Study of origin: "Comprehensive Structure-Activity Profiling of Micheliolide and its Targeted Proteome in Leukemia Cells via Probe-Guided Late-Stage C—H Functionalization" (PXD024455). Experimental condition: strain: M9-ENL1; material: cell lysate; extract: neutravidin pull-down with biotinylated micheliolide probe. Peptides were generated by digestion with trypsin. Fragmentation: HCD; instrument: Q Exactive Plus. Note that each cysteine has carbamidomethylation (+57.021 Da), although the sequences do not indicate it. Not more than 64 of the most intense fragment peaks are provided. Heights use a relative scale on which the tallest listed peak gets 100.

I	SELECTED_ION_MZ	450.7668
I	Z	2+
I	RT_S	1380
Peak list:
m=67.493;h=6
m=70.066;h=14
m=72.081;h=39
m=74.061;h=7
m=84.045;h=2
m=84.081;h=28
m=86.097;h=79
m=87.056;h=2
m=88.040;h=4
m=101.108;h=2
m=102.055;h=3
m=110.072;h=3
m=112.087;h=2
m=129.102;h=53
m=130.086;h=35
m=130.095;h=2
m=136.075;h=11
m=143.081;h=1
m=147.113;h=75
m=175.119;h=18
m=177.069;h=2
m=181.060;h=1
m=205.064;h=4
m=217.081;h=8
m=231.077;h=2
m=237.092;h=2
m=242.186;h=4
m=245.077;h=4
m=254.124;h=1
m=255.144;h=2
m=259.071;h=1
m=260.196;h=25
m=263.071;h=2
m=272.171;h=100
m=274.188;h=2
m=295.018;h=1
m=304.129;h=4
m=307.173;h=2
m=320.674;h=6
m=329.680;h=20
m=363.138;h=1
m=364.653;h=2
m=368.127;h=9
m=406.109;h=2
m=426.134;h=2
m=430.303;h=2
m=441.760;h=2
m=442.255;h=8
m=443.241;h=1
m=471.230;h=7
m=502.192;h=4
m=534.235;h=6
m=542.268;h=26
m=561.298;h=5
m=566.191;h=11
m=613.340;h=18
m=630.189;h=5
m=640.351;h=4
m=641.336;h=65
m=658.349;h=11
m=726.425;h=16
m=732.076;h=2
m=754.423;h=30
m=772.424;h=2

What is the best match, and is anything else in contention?
1) NRAEAVLK (confidence 95%)

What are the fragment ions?
72.081 -> imm(V); 84.045 -> imm(E-H2O); 84.081 -> imm(K-NH3); 86.097 -> imm(L/I); 87.056 -> a1; 101.108 -> imm(K); 102.055 -> imm(E); 112.087 -> imm(R-NH3); 129.102 -> y1-H2O; 130.086 -> y1-NH3; 147.113 -> y1; 242.186 -> y2-H2O; 254.124 -> b2-NH3; 260.196 -> y2; 430.303 -> y4; 441.760 -> parent-H2O++; 442.255 -> parent-NH3++; 471.230 -> b4; 542.268 -> b5; 613.340 -> a6; 641.336 -> b6; 726.425 -> a7; 754.423 -> b7

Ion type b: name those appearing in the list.
b4, b5, b6 and b7.

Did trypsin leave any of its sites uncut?
n = 1; after R2.

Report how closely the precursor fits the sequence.
Compared with the calculated m/z (450.7667), the error amounts to +0.2 ppm.

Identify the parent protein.
Ubiquitin-like modifier-activating enzyme 6 (UBA6, A0AVT1), residues 117 to 124.